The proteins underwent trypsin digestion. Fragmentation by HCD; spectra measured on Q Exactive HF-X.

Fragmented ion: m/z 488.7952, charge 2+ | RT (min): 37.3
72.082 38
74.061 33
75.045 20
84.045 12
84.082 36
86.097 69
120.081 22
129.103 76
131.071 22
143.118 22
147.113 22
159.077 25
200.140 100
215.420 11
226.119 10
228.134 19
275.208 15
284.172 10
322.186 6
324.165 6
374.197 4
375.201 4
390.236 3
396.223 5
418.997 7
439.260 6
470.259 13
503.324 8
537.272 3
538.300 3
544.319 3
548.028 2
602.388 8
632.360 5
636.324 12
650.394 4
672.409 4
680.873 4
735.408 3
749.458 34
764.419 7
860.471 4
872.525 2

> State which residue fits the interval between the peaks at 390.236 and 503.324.
It works out to 113.088, which fits leucine or isoleucine (L/I) (residue mass 113.084).

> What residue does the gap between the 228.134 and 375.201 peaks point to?
It works out to 147.067, which fits phenylalanine (F) (residue mass 147.068).

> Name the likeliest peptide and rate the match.
NIFVLDKK
ID confidence: confident, 99%

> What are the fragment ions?
72.082 (V immonium), 84.082 (K-NH3 immonium), 86.097 (L/I immonium), 120.081 (F immonium), 129.103 (y1-H2O), 147.113 (y1), 200.140 (a2), 228.134 (b2), 275.208 (y2), 375.201 (b3), 390.236 (y3), 503.324 (y4), 602.388 (y5), 749.458 (y6)

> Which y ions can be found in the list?
y1, y2, y3, y4, y5 and y6.

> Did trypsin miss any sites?
Yes, 1: after K7.

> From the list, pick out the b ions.
b2 and b3.